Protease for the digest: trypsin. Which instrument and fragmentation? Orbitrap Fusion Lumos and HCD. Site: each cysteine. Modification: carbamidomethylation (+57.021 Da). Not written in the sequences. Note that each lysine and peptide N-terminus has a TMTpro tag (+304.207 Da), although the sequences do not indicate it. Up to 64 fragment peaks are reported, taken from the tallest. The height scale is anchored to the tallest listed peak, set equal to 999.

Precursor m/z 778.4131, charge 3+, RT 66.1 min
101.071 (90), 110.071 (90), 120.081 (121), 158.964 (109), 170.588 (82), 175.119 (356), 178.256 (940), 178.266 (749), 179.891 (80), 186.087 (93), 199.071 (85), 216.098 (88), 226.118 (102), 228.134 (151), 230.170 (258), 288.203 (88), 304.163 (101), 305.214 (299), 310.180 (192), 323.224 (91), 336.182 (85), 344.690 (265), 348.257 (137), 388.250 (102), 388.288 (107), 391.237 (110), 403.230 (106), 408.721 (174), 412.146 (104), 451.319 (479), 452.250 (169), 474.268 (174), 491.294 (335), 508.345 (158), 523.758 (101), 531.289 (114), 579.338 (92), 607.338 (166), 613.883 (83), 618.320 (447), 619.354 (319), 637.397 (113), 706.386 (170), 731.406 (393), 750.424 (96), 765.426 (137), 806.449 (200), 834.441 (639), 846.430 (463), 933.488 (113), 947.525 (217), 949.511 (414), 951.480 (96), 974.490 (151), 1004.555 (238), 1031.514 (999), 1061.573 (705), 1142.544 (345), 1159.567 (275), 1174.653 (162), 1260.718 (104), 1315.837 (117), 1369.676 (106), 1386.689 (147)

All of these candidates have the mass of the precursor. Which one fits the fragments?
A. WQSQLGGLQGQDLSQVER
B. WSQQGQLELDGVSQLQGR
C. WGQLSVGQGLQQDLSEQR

Answer: A
Tally of matched b and y ions: 19 for A, 5 for B and 2 for C.

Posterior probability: 99%
Marked peaks: 101.071 Q immonium, 175.119 y1, 186.087 internal QG, 216.098 internal QS, 228.134 internal QV, 304.163 y2, 305.214 cleaved tag, 403.230 y3, 491.294 b1, 531.289 y4, 618.320 y5, 619.354 b2, 706.386 b3, 731.406 y6, 806.449 a4, 834.441 b4, 846.430 y7, 947.525 b5, 974.490 y8, 1004.555 b6, 1031.514 y9, 1061.573 b7, 1142.544 y10-NH3, 1159.567 y10, 1174.653 b8, 1369.676 y13-NH3, 1386.689 y13